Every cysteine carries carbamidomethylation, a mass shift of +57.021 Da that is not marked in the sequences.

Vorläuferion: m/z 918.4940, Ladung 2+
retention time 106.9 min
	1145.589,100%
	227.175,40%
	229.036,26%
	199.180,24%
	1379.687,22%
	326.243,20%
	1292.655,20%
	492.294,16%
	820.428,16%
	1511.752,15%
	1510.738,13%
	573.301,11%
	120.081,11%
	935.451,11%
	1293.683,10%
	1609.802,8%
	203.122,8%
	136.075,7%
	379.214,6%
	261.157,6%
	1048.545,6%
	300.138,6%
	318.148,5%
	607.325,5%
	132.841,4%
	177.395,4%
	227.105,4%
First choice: IIVMSFPLDNVDIGFR
ID confidence: confident
Modified residues: none | Formula: C85H134N20O23S | Theoretical neutral mass: 1834.9651 Da | Cleavages seen: 11 of 15 | Source protein: Auxilin (DNAJC6, O75061) | Protein's organism: Homo sapiens | Measured neutral mass: 1834.973 Da | Stretches of unproven order: N10-V11, G14-R16
Ions assigned:
	1145.589,100% y10
	227.175,40% b2
	229.036,26% ?
	199.180,24% a2
	1379.687,22% y12
	326.243,20% b3
	1292.655,20% y11
	492.294,16% y4
	820.428,16% y7
	1511.752,15% y13 isotope
	1510.738,13% y13
	573.301,11% y10^2
	120.081,11% immonium F
	935.451,11% y8
	1293.683,10% ?
	1609.802,8% y14
	203.122,8% ?
	136.075,7% ?
	379.214,6% y3
	261.157,6% ?
	1048.545,6% y9
	300.138,6% internal VMS-H2O
	318.148,5% internal VMS
	607.325,5% y5
	132.841,4% ?
	177.395,4% ?
	227.105,4% ?

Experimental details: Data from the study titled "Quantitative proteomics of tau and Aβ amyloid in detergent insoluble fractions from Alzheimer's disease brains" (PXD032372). In terms of species, the sample is from Homo sapiens. Digested with trypsin. Peptides were fragmented with HCD and the spectra were recorded on Orbitrap Eclipse.